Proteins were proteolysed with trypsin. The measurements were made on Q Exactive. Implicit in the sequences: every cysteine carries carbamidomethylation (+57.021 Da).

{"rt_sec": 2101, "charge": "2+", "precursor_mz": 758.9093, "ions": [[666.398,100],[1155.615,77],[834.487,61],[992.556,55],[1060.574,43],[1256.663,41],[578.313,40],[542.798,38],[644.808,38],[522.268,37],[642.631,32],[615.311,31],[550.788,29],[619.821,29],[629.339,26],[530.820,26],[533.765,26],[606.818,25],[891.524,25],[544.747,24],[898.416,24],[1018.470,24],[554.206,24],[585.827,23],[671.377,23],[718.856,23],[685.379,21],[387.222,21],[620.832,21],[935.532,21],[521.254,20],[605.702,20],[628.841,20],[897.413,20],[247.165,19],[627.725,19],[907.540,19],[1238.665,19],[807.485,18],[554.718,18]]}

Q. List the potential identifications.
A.
  LVARPEPATGYTLE, secure

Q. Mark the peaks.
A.
- 578.313: b11++
- 628.841: b12++
- 629.339: b12++ isotope
- 666.398: b6
- 685.379: b13++
- 834.487: b8
- 907.540: a9
- 935.532: b9
- 992.556: b10
- 1155.615: b11
- 1238.665: b12-H2O
- 1256.663: b12

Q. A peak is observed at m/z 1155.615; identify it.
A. The ion at m/z 1155.615 is b11, corresponding to the first 11 residues (LVARPEPATGY), charge 1+.

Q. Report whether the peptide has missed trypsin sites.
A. None.

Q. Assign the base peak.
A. mz=666.398; ion=b6; description=the first 6 residues (LVARPE), charge 1+

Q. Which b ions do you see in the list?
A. b6, b8, b9, b10, b11, b12 and b13.